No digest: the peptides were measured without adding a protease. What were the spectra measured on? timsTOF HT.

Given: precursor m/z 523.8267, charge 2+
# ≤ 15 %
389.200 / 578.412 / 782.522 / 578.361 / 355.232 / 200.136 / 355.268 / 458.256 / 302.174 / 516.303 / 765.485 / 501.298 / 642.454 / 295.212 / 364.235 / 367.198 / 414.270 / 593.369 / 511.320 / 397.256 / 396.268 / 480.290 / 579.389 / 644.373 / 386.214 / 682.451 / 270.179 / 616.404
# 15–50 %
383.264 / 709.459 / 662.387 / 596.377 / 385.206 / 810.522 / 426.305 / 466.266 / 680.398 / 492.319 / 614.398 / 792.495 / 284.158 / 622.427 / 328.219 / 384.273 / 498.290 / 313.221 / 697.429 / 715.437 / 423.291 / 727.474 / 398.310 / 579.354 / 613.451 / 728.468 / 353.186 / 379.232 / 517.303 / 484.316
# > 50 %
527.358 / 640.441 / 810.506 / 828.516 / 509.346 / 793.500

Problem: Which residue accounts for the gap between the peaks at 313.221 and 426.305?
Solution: The spacing of 113.084 matches leucine or isoleucine (L/I), whose residue mass is 113.084.

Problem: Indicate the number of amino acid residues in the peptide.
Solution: 10 residues in total.

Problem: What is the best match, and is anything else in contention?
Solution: AKILTISTLS (firm)

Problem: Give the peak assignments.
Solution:
200.136: b2
295.212: b3-H2O
302.174: y3-H2O
313.221: b3
328.219: internal-ILT
355.232: b7-H2O++
355.268: internal-KIL
364.235: b7++
389.200: y4-H2O
398.310: a4
426.305: b4
509.346: b5-H2O
527.358: b5
622.427: b6-H2O
640.441: b6
709.459: b7-H2O
727.474: b7
810.506: b8-H2O
828.516: b8

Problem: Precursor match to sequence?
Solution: The calculated m/z equals 523.8264; accordingly, the error equals +0.5 ppm.

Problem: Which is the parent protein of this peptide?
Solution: UDP-glucuronosyltransferase 3A1 (Ugt3a1, Q3UP75), residues 23 to 32 (shared; other genes: 1).

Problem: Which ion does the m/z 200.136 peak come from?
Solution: The peak at m/z 200.136 is the ion b2, which here means the first 2 residues (AK), charge 1+.